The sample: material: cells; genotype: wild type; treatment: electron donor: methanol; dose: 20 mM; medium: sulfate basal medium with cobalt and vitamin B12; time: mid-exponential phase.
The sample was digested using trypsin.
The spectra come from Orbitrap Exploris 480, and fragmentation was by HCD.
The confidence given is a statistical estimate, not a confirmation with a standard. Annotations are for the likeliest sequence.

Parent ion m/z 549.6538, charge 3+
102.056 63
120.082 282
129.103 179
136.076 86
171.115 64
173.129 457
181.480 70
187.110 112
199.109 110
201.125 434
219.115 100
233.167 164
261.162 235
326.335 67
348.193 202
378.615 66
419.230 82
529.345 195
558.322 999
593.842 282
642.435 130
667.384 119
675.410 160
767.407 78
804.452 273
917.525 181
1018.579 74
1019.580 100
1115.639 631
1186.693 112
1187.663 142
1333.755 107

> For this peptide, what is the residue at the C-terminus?
Lysine (K).

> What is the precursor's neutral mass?
(m/z − 1.00728) × 3 = 1645.940 Da.

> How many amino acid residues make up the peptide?
Residue count: 15.

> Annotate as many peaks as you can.
y6 at 675.41; y7 at 804.45; y8 at 917.53; y9 at 1018.58; y10 at 1115.64; y10++ at 558.32; y11 at 1186.69; y11++ at 593.84; y12 at 1333.76; y12++ at 667.38; b2 at 201.13; y1-H2O at 129.10; a2 at 173.13; internal-PT-CO at 171.12; internal-PT at 199.11; internal-FA at 219.12; internal-IF-CO at 233.17; internal-IF at 261.16; internal-SIF at 348.19; internal-SIFA at 419.23; E immonium at 102.06; F immonium at 120.08

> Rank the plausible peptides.
ISIFAPTLESLEKAK
Posterior probability: 99%
Next best: nothing close

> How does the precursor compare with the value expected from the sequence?
Theory gives m/z 549.6503; the error is then +6.4 ppm.

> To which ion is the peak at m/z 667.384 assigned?
At m/z 667.384: y12++, corresponding to the last 12 residues (FAPTLESLEKAK), charge 2+.

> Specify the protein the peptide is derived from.
Polyribonucleotide nucleotidyltransferase (pnp, A0A4V0YQN0, Solidesulfovibrio carbinolicus), residues 601 to 615.

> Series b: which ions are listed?
b2.